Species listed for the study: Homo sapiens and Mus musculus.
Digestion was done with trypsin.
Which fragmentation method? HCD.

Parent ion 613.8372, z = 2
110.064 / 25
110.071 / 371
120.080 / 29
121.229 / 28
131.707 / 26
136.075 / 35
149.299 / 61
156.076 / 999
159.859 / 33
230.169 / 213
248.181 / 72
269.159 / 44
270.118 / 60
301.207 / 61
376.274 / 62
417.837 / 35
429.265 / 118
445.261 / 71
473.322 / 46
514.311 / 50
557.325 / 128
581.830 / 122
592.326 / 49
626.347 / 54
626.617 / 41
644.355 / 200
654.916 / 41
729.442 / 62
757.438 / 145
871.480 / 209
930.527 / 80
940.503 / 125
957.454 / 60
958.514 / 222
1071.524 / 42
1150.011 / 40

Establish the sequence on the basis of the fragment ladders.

Precursor (2+) at m/z 613.8372: neutral mass 1225.660 Da.

Here is the b series, read from the N-terminus and starting from a proton (1.007):
b1 301.207: +300.200 = A with the terminal +229.16
b2 429.265: +128.058 = Q
b3 557.325: +128.060 = Q
b4 644.355: +87.030 = S
b5 757.438: +113.083 = L/I
b6 871.480: +114.042 = N
b7 958.514: +87.034 = S
Remaining mass between the last b ion and MH+ - H2O: 250.14 = a mass that would fit H + L/I

Reading, N- to C-terminus: [TMT6plex]-AQQSLNS{250.14} (unresolved stretches are given as masses). Each L may be isoleucine.

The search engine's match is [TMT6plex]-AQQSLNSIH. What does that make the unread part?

250.14: IH, 250.143 by calculation
The whole peptide comes to 1225.662 Da, against 1225.660 measured.

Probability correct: 0.99
What each peak is: 110.071 Imm-H, 156.076 y1, 230.169 tag ion, 269.159 y2, 301.207 b1, 429.265 b2, 557.325 b3, 626.347 b4-H2O, 644.355 b4, 729.442 a5, 757.438 b5, 871.480 b6, 940.503 b7-H2O, 958.514 b7